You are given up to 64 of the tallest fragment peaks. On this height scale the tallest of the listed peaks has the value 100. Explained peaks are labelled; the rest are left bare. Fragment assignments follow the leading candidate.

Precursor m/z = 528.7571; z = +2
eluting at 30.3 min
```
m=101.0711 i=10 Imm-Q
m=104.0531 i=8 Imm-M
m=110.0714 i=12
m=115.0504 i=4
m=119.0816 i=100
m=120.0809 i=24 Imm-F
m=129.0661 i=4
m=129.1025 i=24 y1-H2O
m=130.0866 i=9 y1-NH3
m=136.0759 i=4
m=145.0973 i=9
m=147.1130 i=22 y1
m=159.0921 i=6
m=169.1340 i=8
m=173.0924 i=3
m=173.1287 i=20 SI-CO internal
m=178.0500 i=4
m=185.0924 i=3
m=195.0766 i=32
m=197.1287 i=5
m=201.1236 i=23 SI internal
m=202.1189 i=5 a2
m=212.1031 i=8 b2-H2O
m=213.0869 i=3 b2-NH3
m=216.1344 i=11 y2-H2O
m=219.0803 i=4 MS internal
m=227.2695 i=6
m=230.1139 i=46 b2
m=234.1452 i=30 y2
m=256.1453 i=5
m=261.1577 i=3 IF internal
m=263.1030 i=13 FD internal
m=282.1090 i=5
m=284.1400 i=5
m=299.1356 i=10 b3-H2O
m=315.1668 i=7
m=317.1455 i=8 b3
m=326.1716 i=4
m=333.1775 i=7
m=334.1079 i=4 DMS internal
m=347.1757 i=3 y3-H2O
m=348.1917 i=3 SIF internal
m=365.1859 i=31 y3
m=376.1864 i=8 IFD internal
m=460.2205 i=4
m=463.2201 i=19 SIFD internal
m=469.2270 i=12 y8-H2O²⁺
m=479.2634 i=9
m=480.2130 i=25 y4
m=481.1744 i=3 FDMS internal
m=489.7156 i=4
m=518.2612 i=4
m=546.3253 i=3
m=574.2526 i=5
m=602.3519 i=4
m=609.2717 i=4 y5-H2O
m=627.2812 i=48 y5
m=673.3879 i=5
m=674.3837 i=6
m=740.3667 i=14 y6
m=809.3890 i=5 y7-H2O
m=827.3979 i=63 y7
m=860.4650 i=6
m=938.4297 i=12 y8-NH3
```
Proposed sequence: TQSIFDMSK (0.99)
Modified residues: none
Formula: C45H73N11O16S
Calculated monoisotopic mass: 1055.4957 Da
Precursor error: +3.7 ppm
Intensity explained: 65%
Bonds covered: 7 of 8
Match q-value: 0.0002
Stretches of unproven order: T1-Q2

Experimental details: Enzymatic digestion was performed using trypsin. Fragmentation technique: HCD.